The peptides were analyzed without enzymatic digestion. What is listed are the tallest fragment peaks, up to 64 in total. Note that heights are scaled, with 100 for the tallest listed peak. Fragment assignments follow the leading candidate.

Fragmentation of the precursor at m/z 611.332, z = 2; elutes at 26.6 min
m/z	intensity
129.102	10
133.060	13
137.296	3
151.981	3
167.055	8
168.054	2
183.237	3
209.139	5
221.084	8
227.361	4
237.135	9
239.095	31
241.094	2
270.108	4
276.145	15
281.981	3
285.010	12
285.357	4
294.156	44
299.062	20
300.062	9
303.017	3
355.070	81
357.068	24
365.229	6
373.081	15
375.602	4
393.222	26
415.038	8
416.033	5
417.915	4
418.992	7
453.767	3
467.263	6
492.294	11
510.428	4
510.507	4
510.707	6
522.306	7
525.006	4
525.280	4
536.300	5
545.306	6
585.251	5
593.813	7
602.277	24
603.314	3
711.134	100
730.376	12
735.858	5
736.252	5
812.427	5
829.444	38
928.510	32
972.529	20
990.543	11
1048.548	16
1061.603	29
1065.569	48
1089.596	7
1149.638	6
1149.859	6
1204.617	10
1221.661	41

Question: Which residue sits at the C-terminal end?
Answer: That is asparagine (N).

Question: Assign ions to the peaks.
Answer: 133.06 (y(1) +N), 602.28 (y(6)), 730.38 (y(7) +K), 829.44 (y(8) +V), 928.51 (y(9) +V), 1065.57 (y(10) +H), 294.16 (b(3) +GVH), 393.22 (b(4) +V), 492.29 (b(5) +V), 990.54 (b(10)), 1089.60 (b(11) +V), 545.31 (b(11)(2+)), 585.25 (y(6)-NH3), 812.43 (y(8)-NH3), 1048.55 (y(10)-NH3), 276.15 (b(3)-H2O), 972.53 (b(10)-H2O), 536.30 (b(11)-H2O(2+)), 129.10 (a(2)), 365.23 (a(4)), 1061.60 (a(11)), 1221.66 (precursor), 270.11 (int PGD)

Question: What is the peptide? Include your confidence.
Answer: GVHVVKPGDTVN - 0.99

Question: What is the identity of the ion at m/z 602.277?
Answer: The peak at m/z 602.277 comes from y(6), that is, the last 6 residues (PGDTVN), charge 1+.